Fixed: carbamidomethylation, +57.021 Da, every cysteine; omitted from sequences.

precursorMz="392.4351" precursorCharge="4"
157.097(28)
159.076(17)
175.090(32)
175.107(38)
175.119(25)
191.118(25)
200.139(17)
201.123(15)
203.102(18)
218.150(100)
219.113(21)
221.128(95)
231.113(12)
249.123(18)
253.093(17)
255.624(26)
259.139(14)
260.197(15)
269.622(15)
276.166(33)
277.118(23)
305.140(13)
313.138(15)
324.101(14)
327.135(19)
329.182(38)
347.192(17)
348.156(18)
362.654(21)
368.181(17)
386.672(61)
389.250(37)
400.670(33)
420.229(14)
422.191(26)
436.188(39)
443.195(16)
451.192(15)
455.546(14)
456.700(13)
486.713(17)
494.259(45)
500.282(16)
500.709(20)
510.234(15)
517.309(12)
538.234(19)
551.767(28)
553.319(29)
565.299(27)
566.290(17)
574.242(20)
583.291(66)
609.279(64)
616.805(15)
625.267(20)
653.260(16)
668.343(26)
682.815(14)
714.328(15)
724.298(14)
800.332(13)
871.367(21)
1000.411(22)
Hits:
1) TTFDDREHAFEAK | 0.99
Molecular formula: C68H99N19O24 | Protein: Aldolase (SPO1886, Q5LS82) | Location: 2-14 | Species: Ruegeria pomeroyi | Neutral mass: 1565.711 Da
Annotation:
175.107	a2
200.139	y2-H2O
201.123	y2-NH3
203.102	b2
218.150	y2
329.182	y3-H2O
347.192	y3
348.156	internal AFE
368.181	y9³⁺
455.546	y11³⁺
494.259	y4
538.234	internal DREH
551.767	y9²⁺
565.299	y5
609.279	y10²⁺
682.815	y11²⁺

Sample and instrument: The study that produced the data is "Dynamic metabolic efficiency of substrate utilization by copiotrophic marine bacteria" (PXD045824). Species listed for the study: Alteromonas macleodii and Ruegeria pomeroyi DSS-3. Sample details: strain: DSS-3; material: cells; medium: glucose + acetate. Peptides were produced with trypsin as the protease. Recorded on Orbitrap Fusion.